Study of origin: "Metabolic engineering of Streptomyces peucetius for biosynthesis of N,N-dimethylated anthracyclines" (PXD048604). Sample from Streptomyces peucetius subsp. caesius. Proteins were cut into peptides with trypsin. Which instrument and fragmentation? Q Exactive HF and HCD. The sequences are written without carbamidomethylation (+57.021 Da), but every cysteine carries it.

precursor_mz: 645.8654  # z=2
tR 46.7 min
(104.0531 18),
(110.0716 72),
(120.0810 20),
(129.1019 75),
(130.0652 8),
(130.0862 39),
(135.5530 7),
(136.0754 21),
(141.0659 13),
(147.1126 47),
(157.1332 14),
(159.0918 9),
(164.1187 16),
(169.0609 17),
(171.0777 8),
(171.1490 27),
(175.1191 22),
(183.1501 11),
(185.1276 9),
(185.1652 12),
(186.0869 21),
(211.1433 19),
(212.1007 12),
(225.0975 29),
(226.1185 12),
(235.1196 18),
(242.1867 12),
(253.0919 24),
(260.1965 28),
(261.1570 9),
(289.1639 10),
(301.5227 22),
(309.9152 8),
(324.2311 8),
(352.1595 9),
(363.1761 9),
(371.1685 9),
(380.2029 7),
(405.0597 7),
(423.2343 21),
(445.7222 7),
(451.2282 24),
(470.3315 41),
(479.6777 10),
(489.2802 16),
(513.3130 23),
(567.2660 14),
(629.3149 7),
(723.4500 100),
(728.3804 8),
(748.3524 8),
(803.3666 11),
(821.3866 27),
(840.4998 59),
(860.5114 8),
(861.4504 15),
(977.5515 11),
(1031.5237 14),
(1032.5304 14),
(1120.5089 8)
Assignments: 110.07 Imm-H, 129.10 y1-H2O, 130.09 y1-NH3, 147.11 y1, 159.09 Imm-W, 171.15 a2, 242.19 y2-H2O, 260.20 y2, 352.16 internal VDH, 371.17 internal PSW, 423.23 a4, 451.23 b4, 470.33 y4, 489.28 y8^2+, 821.39 b7, 840.50 y7, 977.55 y8, 1031.52 b9, 1032.53 b9 M+1
Suggested sequence: VVDHPSWPLLK [0.99]
Mods: none | Chemical formula: C62H95N15O15 | Theoretical neutral mass: 1289.7132 Da | Error: +2.4 ppm | Explained intensity: 47% | From protein: DUF6421 family protein (OGH68_04270, A0ABY6I411) | Position in protein: 20-30 | Measured neutral mass: 1289.716 Da | Residues the ladder does not order: V1-D3, P5-W7, P8-L9